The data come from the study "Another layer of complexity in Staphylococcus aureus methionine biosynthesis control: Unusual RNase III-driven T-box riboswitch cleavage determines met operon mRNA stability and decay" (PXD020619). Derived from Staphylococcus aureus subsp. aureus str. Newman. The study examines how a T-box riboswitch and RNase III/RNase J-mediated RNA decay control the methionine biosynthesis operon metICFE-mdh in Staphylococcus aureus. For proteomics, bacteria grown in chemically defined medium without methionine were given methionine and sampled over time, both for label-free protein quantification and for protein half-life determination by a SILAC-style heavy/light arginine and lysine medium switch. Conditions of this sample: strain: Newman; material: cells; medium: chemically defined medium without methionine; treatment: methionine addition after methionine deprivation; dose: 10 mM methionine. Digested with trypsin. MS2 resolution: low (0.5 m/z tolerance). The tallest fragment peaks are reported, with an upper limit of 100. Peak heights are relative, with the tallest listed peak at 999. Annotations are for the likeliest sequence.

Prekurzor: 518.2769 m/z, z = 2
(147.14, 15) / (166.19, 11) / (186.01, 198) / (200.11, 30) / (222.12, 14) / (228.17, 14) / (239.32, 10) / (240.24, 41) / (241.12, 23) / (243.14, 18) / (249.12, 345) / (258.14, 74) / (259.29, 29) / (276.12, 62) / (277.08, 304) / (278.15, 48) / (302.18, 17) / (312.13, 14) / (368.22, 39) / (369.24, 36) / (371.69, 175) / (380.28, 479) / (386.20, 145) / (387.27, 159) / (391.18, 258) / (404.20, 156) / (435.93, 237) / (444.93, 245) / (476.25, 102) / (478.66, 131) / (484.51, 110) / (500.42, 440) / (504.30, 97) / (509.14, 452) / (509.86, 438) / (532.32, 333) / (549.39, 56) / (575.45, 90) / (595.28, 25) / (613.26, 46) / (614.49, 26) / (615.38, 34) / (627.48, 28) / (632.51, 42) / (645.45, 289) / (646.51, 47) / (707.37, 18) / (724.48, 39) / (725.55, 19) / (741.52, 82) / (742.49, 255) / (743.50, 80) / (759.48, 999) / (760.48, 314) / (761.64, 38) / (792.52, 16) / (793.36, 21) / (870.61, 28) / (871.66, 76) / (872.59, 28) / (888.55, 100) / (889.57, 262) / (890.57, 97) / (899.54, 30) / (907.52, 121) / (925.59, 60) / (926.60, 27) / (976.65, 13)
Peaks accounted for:
147.14,y1
249.12,a2
276.12,y2
277.08,b2
380.28,y6^2
386.20,y3-H2O
387.27,y3-NH3
391.18,b3
404.20,y3
435.93,y7-H2O^2
444.93,y7^2
476.25,a4
504.30,b4
509.14,precursor-H2O^2
532.32,y4
615.38,b5-NH3
627.48,y5-H2O
632.51,b5
645.45,y5
646.51,y5 M+1
741.52,y6-H2O
742.49,y6-NH3 or b6-H2O
759.48,y6
870.61,y7-H2O
888.55,y7
889.57,b7
890.57,b7 M+1
Ranking: {"FENLKQEK": "99%"}
Elemental formula: C46H74N12O15 | Error: -0.4 ppm | Bond coverage: 7 of 7 | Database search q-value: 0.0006 | Protein match: Probable glycine dehydrogenase (decarboxylating) subunit 2 (gcvPB, A6QH79)